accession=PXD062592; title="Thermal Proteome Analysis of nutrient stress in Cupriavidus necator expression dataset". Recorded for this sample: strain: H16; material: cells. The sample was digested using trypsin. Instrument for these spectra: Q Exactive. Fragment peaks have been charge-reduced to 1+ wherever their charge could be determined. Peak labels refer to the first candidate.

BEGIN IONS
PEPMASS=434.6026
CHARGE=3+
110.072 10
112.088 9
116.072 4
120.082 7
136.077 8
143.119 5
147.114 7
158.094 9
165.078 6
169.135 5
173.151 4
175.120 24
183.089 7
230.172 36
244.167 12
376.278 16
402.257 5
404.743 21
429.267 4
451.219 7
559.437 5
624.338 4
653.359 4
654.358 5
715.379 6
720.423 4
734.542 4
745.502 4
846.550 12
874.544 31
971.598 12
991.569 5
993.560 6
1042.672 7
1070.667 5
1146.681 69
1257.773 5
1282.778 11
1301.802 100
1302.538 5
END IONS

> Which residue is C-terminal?
Arginine, written R.

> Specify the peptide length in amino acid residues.
The peptide is 8 residues long.

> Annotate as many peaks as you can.
1301.802: precursor
230.172: whole tag
874.544: b4
175.120: y1
846.550: a4
971.598: b5
158.094: y1-NH3
112.088: immonium R-NH3
1042.672: a6
715.379: y7
559.437: a1
1070.667: b6
745.502: b3
429.267: b4-NH3²⁺

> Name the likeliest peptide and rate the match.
{"[+229.1629]-K[+229.1629]TGEPVGR": "99%"}